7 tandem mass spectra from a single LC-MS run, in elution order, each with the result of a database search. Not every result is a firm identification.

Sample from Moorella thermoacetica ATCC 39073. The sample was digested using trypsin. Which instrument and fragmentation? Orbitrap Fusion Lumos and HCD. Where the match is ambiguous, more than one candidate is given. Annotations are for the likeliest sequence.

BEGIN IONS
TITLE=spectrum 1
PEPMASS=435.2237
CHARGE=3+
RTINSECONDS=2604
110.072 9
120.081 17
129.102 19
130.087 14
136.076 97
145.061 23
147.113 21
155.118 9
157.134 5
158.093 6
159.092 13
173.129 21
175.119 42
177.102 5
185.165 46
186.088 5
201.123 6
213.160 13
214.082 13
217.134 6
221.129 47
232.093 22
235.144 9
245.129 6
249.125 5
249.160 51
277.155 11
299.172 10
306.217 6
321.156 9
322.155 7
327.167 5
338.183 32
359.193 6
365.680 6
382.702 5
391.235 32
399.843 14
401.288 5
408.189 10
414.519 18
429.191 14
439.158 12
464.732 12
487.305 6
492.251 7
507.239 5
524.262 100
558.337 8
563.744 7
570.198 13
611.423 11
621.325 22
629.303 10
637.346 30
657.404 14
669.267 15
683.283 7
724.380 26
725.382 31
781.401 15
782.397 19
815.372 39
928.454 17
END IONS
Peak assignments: -
Match: unidentified
Part of the spectrum fits: SGSLWYR/2 at m/z 434.72, with 145.061 (b2), 175.119 (y1), 232.093 (b3), 338.183 (y2), 524.262 (y3), 637.346 (y4), 724.380 (y5), 781.401 (y6)

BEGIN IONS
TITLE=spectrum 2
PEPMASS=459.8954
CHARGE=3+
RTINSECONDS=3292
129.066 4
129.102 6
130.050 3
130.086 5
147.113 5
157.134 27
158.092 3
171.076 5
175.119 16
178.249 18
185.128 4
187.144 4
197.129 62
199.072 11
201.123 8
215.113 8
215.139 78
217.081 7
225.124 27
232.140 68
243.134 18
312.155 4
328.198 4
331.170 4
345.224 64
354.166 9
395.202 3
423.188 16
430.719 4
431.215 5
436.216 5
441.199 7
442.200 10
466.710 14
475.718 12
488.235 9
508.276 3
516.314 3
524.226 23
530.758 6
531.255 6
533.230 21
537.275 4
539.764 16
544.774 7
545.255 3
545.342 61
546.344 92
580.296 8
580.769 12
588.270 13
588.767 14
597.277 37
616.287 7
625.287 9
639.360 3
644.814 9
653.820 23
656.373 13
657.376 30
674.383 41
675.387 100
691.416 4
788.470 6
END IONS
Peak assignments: -
Match: none found

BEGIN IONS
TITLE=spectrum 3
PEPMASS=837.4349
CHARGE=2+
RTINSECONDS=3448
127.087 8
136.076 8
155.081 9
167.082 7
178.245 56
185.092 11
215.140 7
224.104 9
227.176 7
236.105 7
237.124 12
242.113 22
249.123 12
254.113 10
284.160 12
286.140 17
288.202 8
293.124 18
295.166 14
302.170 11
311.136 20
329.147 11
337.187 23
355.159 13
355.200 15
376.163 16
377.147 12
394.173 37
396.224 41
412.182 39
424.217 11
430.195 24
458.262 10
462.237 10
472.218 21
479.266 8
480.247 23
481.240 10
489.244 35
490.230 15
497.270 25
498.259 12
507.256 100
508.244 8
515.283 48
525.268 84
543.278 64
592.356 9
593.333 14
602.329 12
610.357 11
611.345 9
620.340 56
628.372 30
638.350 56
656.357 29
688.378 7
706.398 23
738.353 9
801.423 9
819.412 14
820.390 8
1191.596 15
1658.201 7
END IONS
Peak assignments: -
Match: unidentified

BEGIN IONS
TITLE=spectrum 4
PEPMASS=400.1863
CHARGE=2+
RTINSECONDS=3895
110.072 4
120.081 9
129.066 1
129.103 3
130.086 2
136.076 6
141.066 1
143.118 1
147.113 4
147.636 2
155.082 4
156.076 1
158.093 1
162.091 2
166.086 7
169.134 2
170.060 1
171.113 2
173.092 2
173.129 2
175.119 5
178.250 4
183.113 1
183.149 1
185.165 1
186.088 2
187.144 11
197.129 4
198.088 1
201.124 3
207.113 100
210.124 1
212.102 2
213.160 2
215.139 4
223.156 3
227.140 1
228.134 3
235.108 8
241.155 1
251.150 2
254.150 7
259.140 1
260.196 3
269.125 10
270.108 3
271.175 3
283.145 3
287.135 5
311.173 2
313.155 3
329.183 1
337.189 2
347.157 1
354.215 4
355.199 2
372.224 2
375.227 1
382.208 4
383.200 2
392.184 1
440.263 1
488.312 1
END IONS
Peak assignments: -
Match: none found

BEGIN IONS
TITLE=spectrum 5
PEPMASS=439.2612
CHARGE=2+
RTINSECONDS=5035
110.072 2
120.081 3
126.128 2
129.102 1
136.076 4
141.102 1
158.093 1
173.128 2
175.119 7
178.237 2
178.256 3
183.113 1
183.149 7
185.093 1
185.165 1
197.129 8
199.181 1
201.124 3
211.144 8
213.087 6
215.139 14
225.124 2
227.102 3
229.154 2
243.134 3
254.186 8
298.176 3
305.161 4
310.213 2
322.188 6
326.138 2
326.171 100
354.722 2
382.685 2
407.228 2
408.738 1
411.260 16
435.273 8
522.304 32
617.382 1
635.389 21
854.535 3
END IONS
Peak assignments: 120.081 (imm(F)), 158.093 (y1-17), 175.119 (y1), 215.139 (a2), 225.124 (b2-18), 243.134 (b2), 305.161 (y2-17), 322.188 (y2), 435.273 (y3), 522.304 (y4), 617.382 (y5-18), 635.389 (y5)
Match: ELLSLFR (prob. 90%)
Share of listed intensity explained: 34%
Backbone bonds with an ion: 5 of 6
Organism: Moorella thermoacetica

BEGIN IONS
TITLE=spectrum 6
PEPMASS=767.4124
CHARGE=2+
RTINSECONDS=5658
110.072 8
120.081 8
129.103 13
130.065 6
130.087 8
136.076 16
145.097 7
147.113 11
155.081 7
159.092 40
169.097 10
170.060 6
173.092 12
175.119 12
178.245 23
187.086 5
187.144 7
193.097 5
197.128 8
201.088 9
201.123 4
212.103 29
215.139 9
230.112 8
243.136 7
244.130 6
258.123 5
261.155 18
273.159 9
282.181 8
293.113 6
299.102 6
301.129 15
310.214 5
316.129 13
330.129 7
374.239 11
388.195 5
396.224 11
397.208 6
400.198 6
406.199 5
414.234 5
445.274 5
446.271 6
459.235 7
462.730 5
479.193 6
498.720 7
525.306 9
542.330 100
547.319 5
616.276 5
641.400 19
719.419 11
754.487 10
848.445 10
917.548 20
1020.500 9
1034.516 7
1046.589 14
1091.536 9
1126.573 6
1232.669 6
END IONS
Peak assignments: -
Match: unidentified
Part of the spectrum fits: ATGAWEYIVPALNK/2 at m/z 766.91, with 147.113 (y1), 173.092 (b2), 230.112 (b3), 261.155 (y2), 374.239 (y3), 445.274 (y4), 542.330 (y5), 616.276 (b6), 641.400 (y6), 754.487 (y7), 917.548 (y8), 1046.589 (y9), 1232.669 (y10)

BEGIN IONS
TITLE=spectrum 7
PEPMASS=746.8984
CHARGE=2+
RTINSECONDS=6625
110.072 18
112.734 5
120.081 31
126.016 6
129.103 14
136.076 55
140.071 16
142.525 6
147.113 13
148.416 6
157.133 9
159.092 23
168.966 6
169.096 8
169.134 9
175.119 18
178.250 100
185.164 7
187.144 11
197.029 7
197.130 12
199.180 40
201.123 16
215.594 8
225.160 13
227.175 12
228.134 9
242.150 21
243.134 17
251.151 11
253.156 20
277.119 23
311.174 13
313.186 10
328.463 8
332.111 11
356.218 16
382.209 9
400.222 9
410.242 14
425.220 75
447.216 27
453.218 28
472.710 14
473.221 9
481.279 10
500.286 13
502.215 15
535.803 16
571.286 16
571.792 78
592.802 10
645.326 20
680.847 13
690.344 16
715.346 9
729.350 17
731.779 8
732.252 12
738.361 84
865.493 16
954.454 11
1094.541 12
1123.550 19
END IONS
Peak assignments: -
Match: no confident match